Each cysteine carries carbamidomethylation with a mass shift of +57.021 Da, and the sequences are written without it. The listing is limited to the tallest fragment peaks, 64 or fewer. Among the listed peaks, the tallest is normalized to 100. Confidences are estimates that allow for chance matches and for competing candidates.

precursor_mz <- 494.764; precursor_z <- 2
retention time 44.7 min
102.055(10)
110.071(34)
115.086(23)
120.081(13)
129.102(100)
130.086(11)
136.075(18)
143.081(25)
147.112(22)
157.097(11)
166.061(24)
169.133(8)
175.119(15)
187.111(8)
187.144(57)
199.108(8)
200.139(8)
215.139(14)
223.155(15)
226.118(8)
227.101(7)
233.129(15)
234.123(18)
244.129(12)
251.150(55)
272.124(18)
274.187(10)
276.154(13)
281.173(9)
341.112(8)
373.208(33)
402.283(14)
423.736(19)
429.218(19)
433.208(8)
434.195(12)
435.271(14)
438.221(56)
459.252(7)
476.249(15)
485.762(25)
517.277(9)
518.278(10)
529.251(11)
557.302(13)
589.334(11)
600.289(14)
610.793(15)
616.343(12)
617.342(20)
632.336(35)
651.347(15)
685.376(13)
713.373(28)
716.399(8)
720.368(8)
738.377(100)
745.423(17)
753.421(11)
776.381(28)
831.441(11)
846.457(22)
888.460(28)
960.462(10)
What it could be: {"LHSTDFIR": "99%"}
PTMs: none
Monoisotopic mass: 987.5138 Da
Matched intensity: 29%
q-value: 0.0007
Order not fixed by the main ion series: T4-D5, F6-I7
Annotation:
ion	m/z
immonium H	110.071
immonium F	120.081
y_1	175.119
a_2	223.155
b_2	251.150
y_7-H2O++	429.218
y_3	435.271
y_7++	438.221
precursor-H2O++	485.762
y_5	651.347
y_6-H2O	720.368
y_6	738.377

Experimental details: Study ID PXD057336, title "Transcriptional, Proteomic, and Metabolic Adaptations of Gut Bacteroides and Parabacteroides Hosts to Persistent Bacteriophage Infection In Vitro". Proteins were subjected to digestion with trypsin. Acquired on Orbitrap Exploris 480 with HCD.